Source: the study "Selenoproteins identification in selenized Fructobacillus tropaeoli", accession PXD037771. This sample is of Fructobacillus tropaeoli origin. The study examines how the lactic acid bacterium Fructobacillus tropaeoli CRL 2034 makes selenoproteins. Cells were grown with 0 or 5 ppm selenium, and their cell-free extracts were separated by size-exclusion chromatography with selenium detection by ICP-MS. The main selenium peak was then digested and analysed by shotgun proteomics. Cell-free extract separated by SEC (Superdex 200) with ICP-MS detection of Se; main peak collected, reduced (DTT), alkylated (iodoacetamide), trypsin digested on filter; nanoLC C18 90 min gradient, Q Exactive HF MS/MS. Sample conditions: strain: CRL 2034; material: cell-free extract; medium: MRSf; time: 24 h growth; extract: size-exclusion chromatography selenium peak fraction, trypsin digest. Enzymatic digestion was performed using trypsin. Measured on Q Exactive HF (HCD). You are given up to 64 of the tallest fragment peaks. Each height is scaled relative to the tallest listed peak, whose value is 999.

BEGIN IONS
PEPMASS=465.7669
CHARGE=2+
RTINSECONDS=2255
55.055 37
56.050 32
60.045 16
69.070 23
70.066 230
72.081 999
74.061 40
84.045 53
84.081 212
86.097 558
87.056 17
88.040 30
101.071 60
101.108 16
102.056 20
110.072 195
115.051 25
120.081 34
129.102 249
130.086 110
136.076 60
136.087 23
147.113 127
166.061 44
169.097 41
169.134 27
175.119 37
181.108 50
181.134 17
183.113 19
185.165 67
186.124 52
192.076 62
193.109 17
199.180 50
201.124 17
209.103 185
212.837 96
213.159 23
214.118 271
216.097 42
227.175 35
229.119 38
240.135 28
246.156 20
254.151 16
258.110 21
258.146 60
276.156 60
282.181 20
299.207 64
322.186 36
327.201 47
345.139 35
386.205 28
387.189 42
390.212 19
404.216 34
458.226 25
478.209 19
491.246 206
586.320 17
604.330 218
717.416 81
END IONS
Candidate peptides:
1. GGVILSQEK | 0.99
Formula: C40H71N11O14; Theoretical neutral mass: 929.5182 Da; Share of listed intensity explained: 73%; Protein's organism: Fructobacillus tropaeoli; Neutral mass: 929.519 Da; Residues whose order the peaks leave open: none
Matched peaks: 147.113 y1 | 276.156 y2 | 404.216 y3 | 491.246 y4 | 604.330 y5 | 717.416 y6 | 115.051 b2 | 214.118 b3 | 327.201 b4 | 129.102 y1-H2O | 130.086 y1-NH3 | 258.146 y2-H2O | 386.205 y3-H2O | 387.189 y3-NH3 | 586.320 y5-H2O | 87.056 a2 | 186.124 a3 | 299.207 a4 | 183.113 int. LS-H2O | 185.165 int. VI-CO | 199.180 int. IL-CO | 201.124 int. LS | 213.159 int. VI | 216.097 int. SQ | 227.175 int. IL | 258.110 int. QE | 345.139 int. SQE | 458.226 int. LSQE | 60.045 imm. S | 72.081 imm. V | 84.045 imm. E-H2O | 84.081 imm. K-NH3 | 86.097 imm. L/I | 101.071 imm. Q | 101.108 imm. K | 102.056 imm. E